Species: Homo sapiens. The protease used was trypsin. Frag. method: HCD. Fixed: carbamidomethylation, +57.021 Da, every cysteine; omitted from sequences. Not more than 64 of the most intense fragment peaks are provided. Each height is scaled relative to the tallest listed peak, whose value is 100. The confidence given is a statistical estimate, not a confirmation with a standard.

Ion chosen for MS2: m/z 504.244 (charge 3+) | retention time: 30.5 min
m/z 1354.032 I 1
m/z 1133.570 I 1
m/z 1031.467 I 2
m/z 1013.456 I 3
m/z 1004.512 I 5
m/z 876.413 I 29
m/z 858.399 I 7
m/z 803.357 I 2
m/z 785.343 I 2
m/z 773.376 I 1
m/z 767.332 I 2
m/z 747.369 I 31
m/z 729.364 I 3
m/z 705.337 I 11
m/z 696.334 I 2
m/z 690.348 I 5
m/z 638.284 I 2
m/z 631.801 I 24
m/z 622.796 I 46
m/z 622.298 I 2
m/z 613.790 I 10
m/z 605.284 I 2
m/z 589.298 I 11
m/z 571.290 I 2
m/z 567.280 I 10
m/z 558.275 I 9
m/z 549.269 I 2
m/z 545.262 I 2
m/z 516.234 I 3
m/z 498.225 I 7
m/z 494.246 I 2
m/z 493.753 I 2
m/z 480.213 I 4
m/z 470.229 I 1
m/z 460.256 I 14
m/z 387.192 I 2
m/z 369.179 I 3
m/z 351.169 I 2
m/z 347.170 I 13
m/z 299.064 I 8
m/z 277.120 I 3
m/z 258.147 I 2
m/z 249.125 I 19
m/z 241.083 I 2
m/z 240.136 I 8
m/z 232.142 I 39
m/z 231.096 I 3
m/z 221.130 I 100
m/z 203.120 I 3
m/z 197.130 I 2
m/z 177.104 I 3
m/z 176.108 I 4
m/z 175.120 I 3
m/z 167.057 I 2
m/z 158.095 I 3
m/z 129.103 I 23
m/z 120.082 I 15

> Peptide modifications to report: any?
Yes, this peptide has deamidation on Q6.

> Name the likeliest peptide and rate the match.
TFEEKQ(deam)GTEIDGR
ID confidence: high

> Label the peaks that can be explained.
m/z 221.130: a2
m/z 622.796: y11-H2O^2
m/z 232.142: y2
m/z 747.369: y7
m/z 876.413: y8
m/z 631.801: y11^2
m/z 249.125: b2
m/z 120.082: imm. F
m/z 460.256: y4
m/z 347.170: y3
m/z 589.298: y5
m/z 705.337: y12^2
m/z 567.280: y10^2
m/z 558.275: y10-H2O^2
m/z 240.136: internal EK-H2O
m/z 858.399: y8-H2O
m/z 690.348: y6
m/z 1004.512: y9
m/z 369.179: internal EEK-H2O
m/z 516.234: internal EEKQ(deam)
m/z 175.120: y1
m/z 277.120: internal FE
m/z 158.095: y1-NH3
m/z 729.364: y7-H2O
m/z 387.192: internal EEK
m/z 571.290: y5-H2O
m/z 696.334: y12-H2O^2
m/z 258.147: internal EK
m/z 494.246: y9-NH3^2
m/z 493.753: y9-H2O^2
m/z 803.357: b7-H2O